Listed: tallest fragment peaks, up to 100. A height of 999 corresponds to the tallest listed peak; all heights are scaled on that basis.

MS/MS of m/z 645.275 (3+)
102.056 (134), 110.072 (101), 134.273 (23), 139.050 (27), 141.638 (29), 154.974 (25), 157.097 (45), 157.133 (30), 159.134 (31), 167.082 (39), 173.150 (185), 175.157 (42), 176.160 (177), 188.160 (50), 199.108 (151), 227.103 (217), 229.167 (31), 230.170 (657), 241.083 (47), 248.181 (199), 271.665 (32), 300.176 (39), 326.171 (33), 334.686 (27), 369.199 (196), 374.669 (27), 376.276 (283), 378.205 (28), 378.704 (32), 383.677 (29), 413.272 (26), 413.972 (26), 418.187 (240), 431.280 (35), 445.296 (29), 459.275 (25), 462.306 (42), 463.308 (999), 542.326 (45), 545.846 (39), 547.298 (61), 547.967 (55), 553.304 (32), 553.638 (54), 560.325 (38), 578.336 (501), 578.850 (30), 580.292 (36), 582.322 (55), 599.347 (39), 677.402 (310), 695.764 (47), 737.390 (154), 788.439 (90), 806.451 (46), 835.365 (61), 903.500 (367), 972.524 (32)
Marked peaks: y1 (376.276), y2 (463.308), y3 (578.336), y4 (677.402), y5 (806.451), y6 (903.500), y2-H2O (445.296), y3-H2O (560.325), y5-H2O (788.439), y7-H3PO4 (972.524), b3-H3PO4 (542.326), b3-H3PO4++ (271.665), b4-H3PO4 (599.347), b4-H3PO4++ (300.176), b5-H3PO4++ (383.677), PE-CO internal (199.108), PE internal (227.103), PEV internal (326.171), imm E (102.056), tag ion (230.170)
Possible peptides:
1. [+229.1629]-S[+79.9663]RSGS[+79.9663]S[+79.9663]PEVDSK[+229.1629] [about even, 60%]
2. [+229.1629]-SRS[+79.9663]GS[+79.9663]S[+79.9663]PEVDSK[+229.1629] [about even, 40%]
The doubt is over which residue is modified.
Protein: Serine/arginine repetitive matrix protein 2 (SRRM2, Q9UQ35); Protein positions: 1577-1588

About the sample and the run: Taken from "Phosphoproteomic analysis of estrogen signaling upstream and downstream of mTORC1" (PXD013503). Taxon: Homo sapiens. Conditions of this sample: strain: MCF-7; material: cells; mixed conditions: estrogen; estrogen plus rapamycin. Measured on Q Exactive.